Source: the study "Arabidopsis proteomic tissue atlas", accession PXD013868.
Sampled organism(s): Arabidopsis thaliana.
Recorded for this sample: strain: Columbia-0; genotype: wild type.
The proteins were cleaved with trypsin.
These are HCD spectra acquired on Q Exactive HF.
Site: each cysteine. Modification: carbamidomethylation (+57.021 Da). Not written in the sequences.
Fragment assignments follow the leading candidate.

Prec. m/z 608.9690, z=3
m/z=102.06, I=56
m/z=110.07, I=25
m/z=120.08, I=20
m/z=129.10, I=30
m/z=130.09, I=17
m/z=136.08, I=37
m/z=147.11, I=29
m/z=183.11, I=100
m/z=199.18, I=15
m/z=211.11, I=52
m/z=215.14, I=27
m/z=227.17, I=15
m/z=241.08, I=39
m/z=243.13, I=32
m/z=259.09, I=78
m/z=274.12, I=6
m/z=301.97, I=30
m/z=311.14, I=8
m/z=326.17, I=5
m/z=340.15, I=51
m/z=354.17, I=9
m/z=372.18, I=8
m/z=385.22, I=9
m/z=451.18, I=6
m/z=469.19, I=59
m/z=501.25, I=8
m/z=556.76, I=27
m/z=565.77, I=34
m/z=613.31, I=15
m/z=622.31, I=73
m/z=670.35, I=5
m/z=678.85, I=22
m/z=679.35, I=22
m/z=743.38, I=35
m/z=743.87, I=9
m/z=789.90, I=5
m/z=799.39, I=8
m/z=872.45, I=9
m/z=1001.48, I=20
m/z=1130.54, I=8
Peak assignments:
| m/z | ion |
|---|---|
| 147.11 | y1 +K |
| 385.22 | y3 +TH |
| 872.45 | y7 |
| 1001.48 | y8 +E |
| 501.25 | y8(2+) |
| 1130.54 | y9 +E |
| 565.77 | y9(2+) |
| 622.31 | y10(2+) +L |
| 678.85 | y11(2+) +I |
| 743.38 | y12(2+) +E |
| 211.11 | b2 +(pyro)-QV |
| 340.15 | b3 +E |
| 469.19 | b4 +E |
| 129.10 | y1-H2O |
| 130.09 | y1-NH3 |
| 556.76 | y9-H2O(2+) |
| 613.31 | y10-H2O(2+) |
| 670.35 | y11-NH3(2+) |
| 799.39 | y13-NH3(2+) |
| 451.18 | b4-H2O |
| 183.11 | a2 |
| 199.18 | internal IL-CO |
| 215.14 | internal EI-CO |
| 227.17 | internal IL |
| 241.08 | internal EE-H2O |
| 243.13 | internal EI |
| 259.09 | internal EE |
| 354.17 | internal EEI-H2O |
| 372.18 | internal EEI |
| 102.06 | immonium E |
| 110.07 | immonium H |
| 679.35 | y11(2+)+i |
Possible sequences:
* (pyro)-QVEEILEEETKETHK, probability 99%
Modified residues: cyclisation to pyroglutamate on the N-terminus
Molecular formula: C78H125N19O31
Intensity explained: 89%
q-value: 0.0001
Observed mass: 1823.885 Da
Residues whose order the peaks leave open: Q1-V2, E9-E12, T13-H14